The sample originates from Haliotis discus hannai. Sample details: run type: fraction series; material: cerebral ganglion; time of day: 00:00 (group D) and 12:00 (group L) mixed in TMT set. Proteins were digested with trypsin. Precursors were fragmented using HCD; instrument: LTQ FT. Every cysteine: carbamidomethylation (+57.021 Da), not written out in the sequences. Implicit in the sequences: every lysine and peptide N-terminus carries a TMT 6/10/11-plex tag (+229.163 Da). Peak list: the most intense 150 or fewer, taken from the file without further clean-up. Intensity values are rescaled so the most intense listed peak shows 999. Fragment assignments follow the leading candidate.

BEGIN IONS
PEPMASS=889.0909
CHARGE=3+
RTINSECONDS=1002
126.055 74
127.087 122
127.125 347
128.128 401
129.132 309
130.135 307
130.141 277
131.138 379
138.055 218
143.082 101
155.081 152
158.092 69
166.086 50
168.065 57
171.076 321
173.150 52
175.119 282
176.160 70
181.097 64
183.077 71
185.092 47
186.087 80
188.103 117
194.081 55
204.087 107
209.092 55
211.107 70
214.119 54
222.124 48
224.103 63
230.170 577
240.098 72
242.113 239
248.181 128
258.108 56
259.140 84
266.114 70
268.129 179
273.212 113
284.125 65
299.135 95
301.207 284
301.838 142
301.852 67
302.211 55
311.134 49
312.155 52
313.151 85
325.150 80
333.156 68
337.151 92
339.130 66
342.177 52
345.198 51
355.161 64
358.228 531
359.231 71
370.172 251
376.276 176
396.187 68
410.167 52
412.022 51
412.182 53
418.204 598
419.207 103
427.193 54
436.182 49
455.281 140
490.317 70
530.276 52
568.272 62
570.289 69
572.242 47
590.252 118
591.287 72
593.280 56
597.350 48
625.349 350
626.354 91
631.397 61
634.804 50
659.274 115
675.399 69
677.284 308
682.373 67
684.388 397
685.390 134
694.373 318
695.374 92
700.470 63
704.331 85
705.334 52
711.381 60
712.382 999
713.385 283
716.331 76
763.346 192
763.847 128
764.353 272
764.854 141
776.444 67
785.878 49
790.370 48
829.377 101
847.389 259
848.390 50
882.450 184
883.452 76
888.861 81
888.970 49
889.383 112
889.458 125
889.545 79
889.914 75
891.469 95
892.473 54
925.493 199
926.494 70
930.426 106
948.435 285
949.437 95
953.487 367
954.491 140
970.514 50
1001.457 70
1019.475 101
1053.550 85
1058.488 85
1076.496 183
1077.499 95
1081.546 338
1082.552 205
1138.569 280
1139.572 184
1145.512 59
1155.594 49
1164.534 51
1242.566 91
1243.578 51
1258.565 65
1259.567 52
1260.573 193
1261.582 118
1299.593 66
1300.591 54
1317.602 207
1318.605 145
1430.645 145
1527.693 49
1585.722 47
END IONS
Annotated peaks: 127.087 is internal GP-CO; 127.125 is reporter ion; 128.128 is reporter ion; 129.132 is reporter ion; 130.135 is reporter ion; 130.141 is reporter ion; 131.138 is reporter ion; 143.082 is internal P[Oxidation]G-CO; 155.081 is internal GP; 158.092 is y1-NH3; 171.076 is internal P[Oxidation]G; 175.119 is y1; 181.097 is y3^2+; 185.092 is internal PS; 186.087 is internal QG; 211.107 is internal PP[Oxidation]; 230.170 is whole tag; 240.098 is internal P[Oxidation]GS-H2O; 242.113 is internal P[Oxidation]GA; 258.108 is internal P[Oxidation]GS; 268.129 is internal GPP[Oxidation]; 273.212 is a1; 299.135 is internal GPSG; 301.207 is b1; 302.211 is b1 13C; 313.151 is internal PSGA; 325.150 is internal GPP[Oxidation]G; 355.161 is internal PP[Oxidation]GS; 358.228 is b2; 359.231 is b2 13C; 370.172 is internal P[Oxidation]GAQ; 396.187 is internal QGPP[Oxidation]; 412.182 is internal P[Oxidation]GPSG; 418.204 is y4; 419.207 is y4 13C; 427.193 is internal P[Oxidation]GAQG; 455.281 is b3; 572.242 is y6-H2O; 590.252 is y6; 625.349 is b5; 626.354 is b5 13C; 659.274 is y7-H2O; 677.284 is y7; 684.388 is a6; 685.390 is a6 13C; 694.373 is b6-H2O; 695.374 is b6-H2O 13C; 712.382 is b6; 713.385 is b6 13C; 764.353 is y17^2+; 764.854 is y17^2+ 13C; 790.370 is y8; 829.377 is y9-H2O; 847.389 is y9; 848.390 is y9 13C; 882.450 is b8; 883.452 is b8 13C; 925.493 is a9; 926.494 is a9 13C; 930.426 is y10-H2O; 948.435 is y10; 949.437 is y10 13C; 953.487 is b9; 954.491 is b9 13C; 1001.457 is y11-H2O; 1019.475 is y11; 1053.550 is a10; 1058.488 is y12-H2O; 1076.496 is y12; 1077.499 is y12 13C; 1081.546 is b10; 1082.552 is b10 13C; 1138.569 is b11; 1139.572 is b11 13C; 1145.512 is y13-H2O; 1242.566 is y14-H2O; 1243.578 is y14-H2O 13C; 1260.573 is y14; 1261.582 is y14 13C; 1299.593 is y15-H2O; 1300.591 is y15-H2O 13C; 1317.602 is y15; 1318.605 is y15 13C; 1430.645 is y16; 1527.693 is y17
Possible identities:
1. AGPP[Oxidation]GSP[Oxidation]GAQGPP[Oxidation]GPSGATGLSGDGGER [0.70]
Observed mass: 2664.251 Da